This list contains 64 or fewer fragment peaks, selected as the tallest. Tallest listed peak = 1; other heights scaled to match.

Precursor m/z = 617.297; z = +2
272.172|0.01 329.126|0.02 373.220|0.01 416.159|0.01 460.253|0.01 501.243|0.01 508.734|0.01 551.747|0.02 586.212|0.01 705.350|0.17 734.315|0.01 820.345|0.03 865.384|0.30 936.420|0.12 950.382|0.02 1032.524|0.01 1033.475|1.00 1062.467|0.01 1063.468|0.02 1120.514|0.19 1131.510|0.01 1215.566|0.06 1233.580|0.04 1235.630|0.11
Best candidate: LSPAC(+57.02)SGTSTPR
Certainty: 99%
Lower-ranked matches: -
Modified residues: carbamidomethylation on C5 | Chemical formula: C49H84N16O19S | Explained intensity: 84% | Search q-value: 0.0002 | Taxon: Mus musculus
Fragment assignments:
y(2) 272.17
y(3) 373.22
y(4) 460.25
y(7) 705.35
y(8) 865.38
y(9) 936.42
y(10) 1033.48
y(11) 1120.51
y(11)-H2O++ 551.75
int PAC(+57.02) 329.13
int SPAC(+57.02) 416.16

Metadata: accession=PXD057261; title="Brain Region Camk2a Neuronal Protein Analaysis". The sample comes from Mus musculus. The sample: extract: BONCAT-labelled protein enrichment (DBCO beads). Digestion was done with trypsin. Tandem mass spectra were obtained on timsTOF Pro.